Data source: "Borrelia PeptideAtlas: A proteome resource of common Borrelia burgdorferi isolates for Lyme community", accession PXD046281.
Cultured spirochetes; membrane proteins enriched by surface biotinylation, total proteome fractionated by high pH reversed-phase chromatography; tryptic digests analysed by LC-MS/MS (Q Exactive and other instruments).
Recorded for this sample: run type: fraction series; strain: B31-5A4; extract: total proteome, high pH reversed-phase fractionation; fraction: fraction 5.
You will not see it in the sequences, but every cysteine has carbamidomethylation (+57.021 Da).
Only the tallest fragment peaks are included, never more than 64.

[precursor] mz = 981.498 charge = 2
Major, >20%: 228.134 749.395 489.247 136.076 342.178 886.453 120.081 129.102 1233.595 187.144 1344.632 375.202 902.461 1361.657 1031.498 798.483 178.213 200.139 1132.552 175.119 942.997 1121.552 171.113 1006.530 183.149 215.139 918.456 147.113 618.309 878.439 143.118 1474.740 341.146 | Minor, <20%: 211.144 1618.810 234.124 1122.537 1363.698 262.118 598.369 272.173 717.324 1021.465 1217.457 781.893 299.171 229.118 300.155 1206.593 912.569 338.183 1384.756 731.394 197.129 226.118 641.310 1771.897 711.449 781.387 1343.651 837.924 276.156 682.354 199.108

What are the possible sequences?
(ac)-AINFIQTTEGNLNEVEK [99%]

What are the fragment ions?
y_1 at 147.113, y_2 at 276.156, y_5 at 618.309, y_6 at 731.394, y_8 at 902.461, y_9 at 1031.498, y_10 at 1132.552, y_11 at 1233.595, y_12 at 1361.657, y_13 at 1474.740, y_1-H2O at 129.102, y_12-H2O at 1343.651, internal NLN at 342.178, internal INF at 375.202, imm F at 120.081

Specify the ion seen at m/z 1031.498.
Assignment for m/z 1031.498: y_9, i.e. the last 9 residues (EGNLNEVEK), charge 1+.

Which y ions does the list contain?
y1, y2, y5, y6, y8, y9, y10, y11, y12 and y13.